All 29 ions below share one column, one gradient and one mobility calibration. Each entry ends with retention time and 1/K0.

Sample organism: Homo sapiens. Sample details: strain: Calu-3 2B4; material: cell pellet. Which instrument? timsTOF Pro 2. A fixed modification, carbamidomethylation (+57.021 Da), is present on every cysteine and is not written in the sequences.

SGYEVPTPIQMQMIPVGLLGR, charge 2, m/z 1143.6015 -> 1/K0 1.248, RT 53.7 min
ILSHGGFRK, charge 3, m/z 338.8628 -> 1/K0 0.688, RT 9.1 min
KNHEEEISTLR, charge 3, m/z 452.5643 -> 1/K0 0.778, RT 11.9 min
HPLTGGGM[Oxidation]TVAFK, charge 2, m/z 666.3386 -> 1/K0 0.927, RT 20.0 min
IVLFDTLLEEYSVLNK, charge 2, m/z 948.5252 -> 1/K0 1.170, RT 56.2 min
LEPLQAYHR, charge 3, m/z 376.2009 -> 1/K0 0.722, RT 20.6 min
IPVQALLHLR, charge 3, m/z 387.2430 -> 1/K0 0.742, RT 38.9 min
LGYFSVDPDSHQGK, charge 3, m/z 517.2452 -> 1/K0 0.797, RT 29.1 min
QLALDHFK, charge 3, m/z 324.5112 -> 1/K0 0.689, RT 23.2 min
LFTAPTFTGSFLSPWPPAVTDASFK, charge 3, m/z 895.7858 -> 1/K0 0.994, RT 55.4 min
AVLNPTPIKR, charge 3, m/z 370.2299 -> 1/K0 0.754, RT 19.1 min
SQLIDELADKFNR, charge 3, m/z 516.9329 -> 1/K0 0.776, RT 40.5 min
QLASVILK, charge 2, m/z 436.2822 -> 1/K0 0.810, RT 29.9 min
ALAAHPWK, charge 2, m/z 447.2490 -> 1/K0 0.793, RT 15.0 min
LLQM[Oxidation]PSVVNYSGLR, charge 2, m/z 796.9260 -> 1/K0 1.047, RT 37.4 min
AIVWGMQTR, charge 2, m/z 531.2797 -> 1/K0 0.866, RT 32.0 min
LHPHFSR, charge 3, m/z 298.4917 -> 1/K0 0.682, RT 7.4 min
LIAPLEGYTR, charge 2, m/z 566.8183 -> 1/K0 0.883, RT 35.5 min
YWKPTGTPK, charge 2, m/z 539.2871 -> 1/K0 0.881, RT 15.8 min
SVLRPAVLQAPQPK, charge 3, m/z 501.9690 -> 1/K0 0.863, RT 28.2 min
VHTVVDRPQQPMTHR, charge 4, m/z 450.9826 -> 1/K0 0.757, RT 12.9 min
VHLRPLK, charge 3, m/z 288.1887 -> 1/K0 0.677, RT 10.4 min
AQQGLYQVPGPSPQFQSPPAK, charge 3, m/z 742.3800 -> 1/K0 0.909, RT 36.9 min
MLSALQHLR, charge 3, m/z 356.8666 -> 1/K0 0.730, RT 26.0 min
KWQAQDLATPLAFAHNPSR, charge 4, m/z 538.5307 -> 1/K0 0.853, RT 37.0 min
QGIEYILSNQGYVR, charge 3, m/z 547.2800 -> 1/K0 0.848, RT 40.4 min
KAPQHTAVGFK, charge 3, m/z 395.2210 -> 1/K0 0.750, RT 8.6 min
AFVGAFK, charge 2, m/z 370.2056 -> 1/K0 0.707, RT 25.2 min
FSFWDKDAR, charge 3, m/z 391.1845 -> 1/K0 0.734, RT 30.3 min